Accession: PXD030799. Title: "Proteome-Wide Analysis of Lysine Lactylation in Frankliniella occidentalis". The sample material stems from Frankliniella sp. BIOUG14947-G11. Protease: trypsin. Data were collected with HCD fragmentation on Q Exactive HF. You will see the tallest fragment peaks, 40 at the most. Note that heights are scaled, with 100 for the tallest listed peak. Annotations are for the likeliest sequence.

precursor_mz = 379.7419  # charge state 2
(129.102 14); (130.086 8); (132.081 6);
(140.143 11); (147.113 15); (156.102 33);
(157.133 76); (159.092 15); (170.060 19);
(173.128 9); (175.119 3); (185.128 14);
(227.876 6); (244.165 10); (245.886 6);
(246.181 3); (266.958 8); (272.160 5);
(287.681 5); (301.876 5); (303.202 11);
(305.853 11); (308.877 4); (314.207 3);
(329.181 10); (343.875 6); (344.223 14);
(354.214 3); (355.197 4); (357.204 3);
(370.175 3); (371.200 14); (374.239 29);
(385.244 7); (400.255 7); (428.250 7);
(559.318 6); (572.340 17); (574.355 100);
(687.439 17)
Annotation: y1-18 at 129.10 | y1-17 at 130.09 | y1 at 147.11 | a2 at 157.13 | b2 at 185.13 | int K[+72.0211]A-28 at 244.17 | y2 at 246.18 | int K[+72.0211]A at 272.16 | y5(2+) at 287.68 | y3 at 303.20 | int LK[+72.0211] at 314.21 | int K[+72.0211]AG at 329.18 | y6(2+) at 344.22 | y4 at 374.24 | b3 at 385.24 | int K[+72.0211]AGV at 428.25 | y5 at 574.36 | y6 at 687.44
Interpretation: ALK[+72.0211]AGVK (confidence 85%)
Elemental formula: C34H63N9O10 | Precursor mass error: -0.7 ppm | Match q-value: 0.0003 | Neutral mass: 757.469 Da